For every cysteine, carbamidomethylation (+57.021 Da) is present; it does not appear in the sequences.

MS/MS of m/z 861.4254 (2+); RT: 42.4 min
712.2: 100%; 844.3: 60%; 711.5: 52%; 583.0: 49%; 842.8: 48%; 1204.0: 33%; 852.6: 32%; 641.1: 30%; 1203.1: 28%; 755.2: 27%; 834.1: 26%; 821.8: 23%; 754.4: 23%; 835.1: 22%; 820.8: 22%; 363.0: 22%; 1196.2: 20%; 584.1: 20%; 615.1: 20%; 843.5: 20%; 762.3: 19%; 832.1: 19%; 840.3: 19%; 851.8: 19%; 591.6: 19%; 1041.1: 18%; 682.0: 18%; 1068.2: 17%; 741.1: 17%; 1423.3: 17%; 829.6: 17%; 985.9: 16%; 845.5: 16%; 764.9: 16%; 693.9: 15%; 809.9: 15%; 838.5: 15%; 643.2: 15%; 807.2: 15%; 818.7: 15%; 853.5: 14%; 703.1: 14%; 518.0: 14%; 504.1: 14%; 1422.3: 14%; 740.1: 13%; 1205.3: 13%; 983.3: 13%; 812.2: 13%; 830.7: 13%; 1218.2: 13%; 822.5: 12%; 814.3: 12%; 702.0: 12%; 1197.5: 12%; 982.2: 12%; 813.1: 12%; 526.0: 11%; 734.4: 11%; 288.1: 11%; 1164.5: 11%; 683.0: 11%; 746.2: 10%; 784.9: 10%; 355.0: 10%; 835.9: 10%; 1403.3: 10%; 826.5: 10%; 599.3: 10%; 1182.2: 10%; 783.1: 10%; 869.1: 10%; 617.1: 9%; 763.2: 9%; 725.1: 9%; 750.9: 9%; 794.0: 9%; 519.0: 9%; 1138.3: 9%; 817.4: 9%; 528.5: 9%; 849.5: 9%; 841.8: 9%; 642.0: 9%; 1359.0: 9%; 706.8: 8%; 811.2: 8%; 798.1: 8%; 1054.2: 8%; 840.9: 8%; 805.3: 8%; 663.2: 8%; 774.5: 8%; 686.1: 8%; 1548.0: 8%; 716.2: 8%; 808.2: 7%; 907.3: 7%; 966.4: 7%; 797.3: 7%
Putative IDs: {"[+27.9949]-VATPEQAQEVHSELR": "fairly high, 90%"}
PTMs: formylation on the N-terminus | Monoisotopic mass: 1720.8380 Da | Mass error: -1.0 ppm | Matched intensity: 14% | Bonds covered: 7 of 14 | Observed mass: 1720.836 Da | Order not fixed by the main ion series: A2-T3, E5-V10, S12-E13
Annotation: 288.1 y2 +LR, 504.1 y4 +SE, 641.1 y5 +H, 663.2 y11^2+, 712.2 y12^2+ +P, 798.1 y14^2+ +AT, 1548.0 b14, 774.5 b14^2+, 852.6 precursor-18^2+, 642.0 y5 iso1

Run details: Cleavage enzyme: trypsin. The spectra were recorded with CID fragmentation. Fragment tolerance: 0.5 m/z.